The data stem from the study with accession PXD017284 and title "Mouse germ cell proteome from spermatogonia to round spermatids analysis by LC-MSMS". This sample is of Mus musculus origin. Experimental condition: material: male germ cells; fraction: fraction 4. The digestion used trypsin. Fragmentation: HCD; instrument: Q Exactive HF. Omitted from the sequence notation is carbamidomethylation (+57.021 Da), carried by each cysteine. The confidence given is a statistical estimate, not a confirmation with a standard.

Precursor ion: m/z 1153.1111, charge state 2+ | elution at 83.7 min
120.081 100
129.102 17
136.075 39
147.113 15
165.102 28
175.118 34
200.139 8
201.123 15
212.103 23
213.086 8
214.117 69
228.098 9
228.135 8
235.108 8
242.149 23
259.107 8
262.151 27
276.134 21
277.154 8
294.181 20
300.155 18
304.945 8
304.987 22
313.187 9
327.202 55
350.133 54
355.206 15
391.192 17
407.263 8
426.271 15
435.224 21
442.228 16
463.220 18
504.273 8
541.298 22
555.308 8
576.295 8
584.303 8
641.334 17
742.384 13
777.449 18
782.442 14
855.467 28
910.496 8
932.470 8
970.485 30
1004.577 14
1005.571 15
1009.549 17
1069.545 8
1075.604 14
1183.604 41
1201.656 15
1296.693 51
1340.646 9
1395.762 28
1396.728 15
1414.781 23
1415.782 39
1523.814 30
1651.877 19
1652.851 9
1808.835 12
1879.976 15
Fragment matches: y1 = 175.118, y2 = 262.151, y3 = 391.192, y4 = 504.273, y5 = 641.334, y6 = 742.384, y7 = 855.467, y8 = 970.485, y9 = 1069.545, y10 = 1183.604, y11 = 1296.693, y12 = 1395.762, y13 = 1523.814, y14 = 1651.877, y16 = 1879.976, b2 = 214.117, b3 = 327.202, b4 = 426.271, b5 = 541.298, b7 = 782.442, b8 = 910.496, b9 = 1009.549, int NI-CO = 200.139, int NI = 228.135, int LQ = 242.149, int NIVD = 442.228
Sequence: VNIVDLQQVINVDLTHIESR (prob. 90%)
Mods: none | Elemental formula: C100H169N29O33 | Calculated mass: 2304.2438 Da | Error: -15.7 ppm | Bonds covered: 18 of 19 | Source protein: E3 UFM1-protein ligase 1 (Ufl1, Q8CCJ3) | Observed mass: 2304.208 Da